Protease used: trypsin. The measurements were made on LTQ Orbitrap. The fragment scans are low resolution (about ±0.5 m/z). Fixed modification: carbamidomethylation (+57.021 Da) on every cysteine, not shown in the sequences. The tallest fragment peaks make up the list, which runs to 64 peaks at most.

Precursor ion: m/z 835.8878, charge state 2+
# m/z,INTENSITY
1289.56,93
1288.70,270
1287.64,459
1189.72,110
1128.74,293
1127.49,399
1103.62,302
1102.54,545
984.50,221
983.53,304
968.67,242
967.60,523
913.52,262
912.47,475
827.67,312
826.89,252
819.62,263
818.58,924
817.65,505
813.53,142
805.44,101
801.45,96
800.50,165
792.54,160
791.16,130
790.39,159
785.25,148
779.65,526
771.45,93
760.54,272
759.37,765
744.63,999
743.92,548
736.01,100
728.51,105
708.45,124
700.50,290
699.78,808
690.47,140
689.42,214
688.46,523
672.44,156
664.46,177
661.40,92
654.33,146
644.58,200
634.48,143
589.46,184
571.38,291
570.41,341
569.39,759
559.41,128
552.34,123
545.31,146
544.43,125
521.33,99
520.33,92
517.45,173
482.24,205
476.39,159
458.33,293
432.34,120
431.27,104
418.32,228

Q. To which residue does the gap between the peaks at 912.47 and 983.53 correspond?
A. The separation is 71.06, consistent with alanine (A) at residue mass 71.04.

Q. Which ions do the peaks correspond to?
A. 688.46 y5+ | 759.37 y6+ +A | 967.60 y8+ +HA | 1127.49 y9+ +C | 1287.64 y10+ +C | 644.58 y10++ | 708.45 y11++ +Q | 743.92 y12++ +A | 779.65 y13++ +A | 544.43 b5+ | 912.47 b8+ +CHA | 983.53 b9+ +A | 826.89 parent-H2O++ | 689.42 y5+ 13C | 760.54 y6+ 13C | 913.52 b8+ 13C | 968.67 y8+ 13C | 984.50 b9+ 13C | 1288.70 y10+ 13C

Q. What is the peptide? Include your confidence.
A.
- IAAQCCHAALSCFR[Label:13C(6)] (99%)

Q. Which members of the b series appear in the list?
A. b5, b8 and b9.

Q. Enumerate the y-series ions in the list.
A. y5, y6, y8, y9, y10, y11, y12 and y13.

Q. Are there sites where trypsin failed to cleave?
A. Count: 0.

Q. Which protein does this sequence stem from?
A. Peptidyl-tRNA hydrolase 2 (PTH2, P34222), residues 105 to 118.